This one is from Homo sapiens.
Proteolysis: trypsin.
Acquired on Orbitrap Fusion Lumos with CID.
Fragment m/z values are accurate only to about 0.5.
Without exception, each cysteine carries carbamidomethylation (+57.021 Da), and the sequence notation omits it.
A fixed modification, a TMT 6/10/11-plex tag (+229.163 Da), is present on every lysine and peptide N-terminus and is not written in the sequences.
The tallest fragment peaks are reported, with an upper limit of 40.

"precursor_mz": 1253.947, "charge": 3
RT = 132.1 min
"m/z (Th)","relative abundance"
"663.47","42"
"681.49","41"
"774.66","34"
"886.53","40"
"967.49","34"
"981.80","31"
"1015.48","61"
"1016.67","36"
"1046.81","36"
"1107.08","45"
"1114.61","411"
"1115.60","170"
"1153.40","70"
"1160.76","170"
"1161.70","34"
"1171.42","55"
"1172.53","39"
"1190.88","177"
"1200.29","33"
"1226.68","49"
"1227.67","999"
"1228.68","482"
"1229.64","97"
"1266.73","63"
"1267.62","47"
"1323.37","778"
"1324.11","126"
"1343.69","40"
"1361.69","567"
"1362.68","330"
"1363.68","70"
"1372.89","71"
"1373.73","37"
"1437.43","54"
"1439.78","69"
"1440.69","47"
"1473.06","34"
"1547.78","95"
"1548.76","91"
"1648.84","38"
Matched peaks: [(663.47, "y4"), (1361.69, "y10"), (681.49, "y10^2+"), (1547.78, "y11 +W"), (1648.84, "y12 +T"), (1160.76, "y18^2+"), (1266.73, "y20^2+ +PD"), (1323.37, "y21^2+ +I"), (1372.89, "y22^2+ +V"), (1437.43, "y23^2+ +E"), (886.53, "b6"), (1015.48, "b7 +E"), (1114.61, "b8 +V"), (1227.67, "b9 +I"), (1439.78, "b11 +PD"), (1343.69, "y10-H2O"), (1190.88, "b19-H2O^2+"), (1016.67, "b7 isotope"), (1115.60, "b8 isotope"), (1228.68, "b9 isotope"), (1362.68, "y10 isotope"), (1440.69, "b11 isotope")]
Candidate peptides:
- QESLQAEVIPDPMEGEQTWPTEEELSEAK via the M+1 peak - high, 85%
- something unlisted - very low, 15%
Modifications: only the fixed ones
Chemical formula: C157[13C]8H258N36[15N]2O59S
Matched intensity: 83%
Bonds covered: 9 of 28
Observed mass: 3758.819 Da (M+1 peak)
Stretches of unproven order: Q1-A6, P10-D11, P12-Q17, P20-L25, S26-K29